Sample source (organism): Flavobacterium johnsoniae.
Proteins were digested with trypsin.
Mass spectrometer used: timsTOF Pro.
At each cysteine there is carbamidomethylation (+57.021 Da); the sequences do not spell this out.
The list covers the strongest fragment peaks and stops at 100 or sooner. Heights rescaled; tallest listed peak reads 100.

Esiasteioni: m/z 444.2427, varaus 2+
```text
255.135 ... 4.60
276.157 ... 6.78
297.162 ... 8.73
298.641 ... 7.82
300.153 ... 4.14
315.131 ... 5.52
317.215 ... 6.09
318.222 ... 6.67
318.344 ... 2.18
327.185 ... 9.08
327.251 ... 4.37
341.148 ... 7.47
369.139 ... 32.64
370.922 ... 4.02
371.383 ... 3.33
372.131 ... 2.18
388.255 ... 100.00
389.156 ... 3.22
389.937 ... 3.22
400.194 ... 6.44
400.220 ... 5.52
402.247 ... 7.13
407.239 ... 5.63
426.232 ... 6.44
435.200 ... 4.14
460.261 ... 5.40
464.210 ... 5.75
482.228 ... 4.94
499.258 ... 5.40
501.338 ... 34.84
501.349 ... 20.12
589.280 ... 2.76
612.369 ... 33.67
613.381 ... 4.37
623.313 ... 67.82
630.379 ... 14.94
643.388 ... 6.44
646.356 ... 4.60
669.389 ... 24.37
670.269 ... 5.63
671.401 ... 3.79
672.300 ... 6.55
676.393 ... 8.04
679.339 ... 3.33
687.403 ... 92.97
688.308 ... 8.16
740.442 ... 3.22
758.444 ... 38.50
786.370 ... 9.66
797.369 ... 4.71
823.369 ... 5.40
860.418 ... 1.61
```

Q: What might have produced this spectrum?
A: EAGEIAGLK
Estimated confidence: 99%

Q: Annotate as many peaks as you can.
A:
388.255	y4
687.403	y7
758.444	y8
501.338	y5
612.369	y6-H2O
369.139	b4-H2O
669.389	y7-H2O
630.379	y6
317.215	y3
482.228	b5-H2O
300.153	internal GEI

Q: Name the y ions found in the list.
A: y3, y4, y5, y6, y7 and y8.